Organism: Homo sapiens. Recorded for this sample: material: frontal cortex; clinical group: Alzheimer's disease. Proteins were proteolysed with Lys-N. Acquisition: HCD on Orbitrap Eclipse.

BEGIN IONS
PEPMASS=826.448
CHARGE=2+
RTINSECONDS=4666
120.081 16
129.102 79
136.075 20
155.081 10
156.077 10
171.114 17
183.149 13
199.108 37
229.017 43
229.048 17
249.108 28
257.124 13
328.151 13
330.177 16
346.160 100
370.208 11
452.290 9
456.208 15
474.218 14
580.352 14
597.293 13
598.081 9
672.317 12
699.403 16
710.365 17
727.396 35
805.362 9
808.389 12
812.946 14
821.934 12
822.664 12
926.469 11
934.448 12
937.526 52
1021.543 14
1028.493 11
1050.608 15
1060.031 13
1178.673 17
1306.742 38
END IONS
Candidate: KLEENLPILQQPTE
How sure: highly likely
Mods: none; Elemental formula: C73H122N18O25; Backbone bonds with an ion: 6 of 13; Taxon: Homo sapiens; Order not fixed by the main ion series: K1-L6, P7-I8, T13-E14
Fragment ions:
171.114  internal-PT-28
199.108  internal-PT
249.108  y(2)
257.124  internal-QQ
328.151  y(3)-18
346.160  y(3)
370.208  internal-LQQ
456.208  y(4)-18
474.218  y(4)
597.293  b(5)-17
699.403  a(6)
710.365  b(6)-17
727.396  b(6)
937.526  b(8)
1021.543  y(9)-17
1050.608  b(9)
1178.673  b(10)
1306.742  b(11)